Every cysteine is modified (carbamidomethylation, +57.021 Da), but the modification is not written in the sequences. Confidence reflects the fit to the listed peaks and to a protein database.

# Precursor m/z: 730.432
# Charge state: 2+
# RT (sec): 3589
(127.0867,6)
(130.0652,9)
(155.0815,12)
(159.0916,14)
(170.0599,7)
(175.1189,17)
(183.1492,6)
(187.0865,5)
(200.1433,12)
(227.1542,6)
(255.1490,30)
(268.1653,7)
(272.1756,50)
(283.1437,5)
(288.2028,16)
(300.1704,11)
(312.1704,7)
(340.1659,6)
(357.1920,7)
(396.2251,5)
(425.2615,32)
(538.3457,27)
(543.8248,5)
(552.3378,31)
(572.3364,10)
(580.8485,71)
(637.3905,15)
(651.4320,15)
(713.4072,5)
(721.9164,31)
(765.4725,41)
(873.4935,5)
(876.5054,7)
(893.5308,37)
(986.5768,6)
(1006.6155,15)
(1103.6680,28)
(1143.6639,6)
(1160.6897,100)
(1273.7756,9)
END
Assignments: 175.1189 -> y(1), 288.2028 -> y(2), 425.2615 -> y(3), 538.3457 -> y(4), 651.4320 -> y(5), 765.4725 -> y(6), 893.5308 -> y(7), 1006.6155 -> y(8), 1103.6680 -> y(9), 552.3378 -> y(9)++, 1160.6897 -> y(10), 580.8485 -> y(10)++, 1273.7756 -> y(11), 637.3905 -> y(11)++, 300.1704 -> b(2), 357.1920 -> b(3), 876.5054 -> y(7)-NH3, 543.8248 -> y(9)-NH3++, 1143.6639 -> y(10)-NH3, 572.3364 -> y(10)-NH3++, 272.1756 -> a(2), 721.9164 -> parent-NH3++, 127.0867 -> internal GP-CO, 155.0815 -> internal GP, 268.1653 -> internal LGP, 396.2251 -> internal GPLQ, 159.0916 -> immonium W
Leading candidate: WLGPLQNLLHIR
Confidence: very strong
Mods: none | Chemical formula: C69H110N20O15 | Calculated monoisotopic mass: 1458.8460 Da | Residues whose order the peaks leave open: none

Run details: Source organism: Homo sapiens. Fragmentation technique: HCD.